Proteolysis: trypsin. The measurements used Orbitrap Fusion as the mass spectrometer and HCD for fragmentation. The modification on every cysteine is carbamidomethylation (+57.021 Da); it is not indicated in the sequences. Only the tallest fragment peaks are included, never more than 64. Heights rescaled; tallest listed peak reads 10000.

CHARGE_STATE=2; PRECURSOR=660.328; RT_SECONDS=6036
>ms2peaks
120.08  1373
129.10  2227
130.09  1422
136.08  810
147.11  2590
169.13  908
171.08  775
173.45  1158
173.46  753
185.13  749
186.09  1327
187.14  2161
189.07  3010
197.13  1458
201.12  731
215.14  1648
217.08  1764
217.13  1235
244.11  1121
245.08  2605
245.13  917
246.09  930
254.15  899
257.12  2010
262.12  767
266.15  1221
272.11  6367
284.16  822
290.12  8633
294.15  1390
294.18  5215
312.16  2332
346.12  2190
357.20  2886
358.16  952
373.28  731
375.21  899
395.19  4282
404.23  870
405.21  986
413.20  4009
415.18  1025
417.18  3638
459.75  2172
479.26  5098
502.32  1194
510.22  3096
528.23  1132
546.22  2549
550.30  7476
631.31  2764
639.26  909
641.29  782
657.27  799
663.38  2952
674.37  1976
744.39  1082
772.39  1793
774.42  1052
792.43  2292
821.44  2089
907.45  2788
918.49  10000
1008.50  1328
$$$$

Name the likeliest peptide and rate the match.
{"[Gln->pyro-Glu]-QSLTDEIAGQFK": "99%"}

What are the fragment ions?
{"immonium F": 120.08, "y(1)-H2O": 129.10, "y(1)-NH3": 130.09, "y(1)": 147.11, "a(2)": 171.08, "int. AGQ": 257.12, "a(3)": 284.16, "b(3)-H2O": 294.15, "y(2)": 294.18, "b(3)": 312.16, "int. TDE": 346.12, "int. DEI": 358.16, "b(4)-H2O": 395.19, "y(3)-H2O": 404.23, "y(3)-NH3": 405.21, "b(4)": 413.20, "y(4)": 479.26, "b(5)-H2O": 510.22, "b(5)": 528.23, "y(5)": 550.30, "b(6)-H2O": 639.26, "b(6)": 657.27, "y(6)": 663.38, "y(7)-H2O": 774.42, "y(7)": 792.43, "y(8)": 907.45, "y(9)": 1008.50}